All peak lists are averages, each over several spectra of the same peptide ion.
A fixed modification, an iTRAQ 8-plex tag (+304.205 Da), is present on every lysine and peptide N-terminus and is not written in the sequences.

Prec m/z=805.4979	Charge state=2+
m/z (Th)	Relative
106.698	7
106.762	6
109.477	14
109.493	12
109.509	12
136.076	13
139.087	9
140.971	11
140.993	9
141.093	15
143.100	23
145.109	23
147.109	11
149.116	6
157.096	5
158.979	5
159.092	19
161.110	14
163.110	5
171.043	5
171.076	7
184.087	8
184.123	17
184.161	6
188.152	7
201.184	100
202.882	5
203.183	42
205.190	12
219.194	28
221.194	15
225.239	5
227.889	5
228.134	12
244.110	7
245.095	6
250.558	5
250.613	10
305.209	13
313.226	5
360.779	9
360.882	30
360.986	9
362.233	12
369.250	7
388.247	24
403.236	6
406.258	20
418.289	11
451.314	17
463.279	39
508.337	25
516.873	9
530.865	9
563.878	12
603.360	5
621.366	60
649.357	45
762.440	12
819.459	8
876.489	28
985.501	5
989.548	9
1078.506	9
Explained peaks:
mz,ion
451.314,y1 +K
508.337,y2 +G
406.258,b1 +T
463.279,b2 +G
649.357,b3 +W
762.440,b4 +I
819.459,b5 +G
876.489,b6 +G
621.366,a3
228.134,internal-IGG
159.092,imm. W
305.209,whole tag
Plausible peptides:
#1 TGWIGGLLGK | likely, 65%
#2 TGWLGGLLGK | long shot, 35%
Mass alone cannot separate the I and L versions.

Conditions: The sample material stems from Arabidopsis thaliana. Peptides were fragmented with HCD.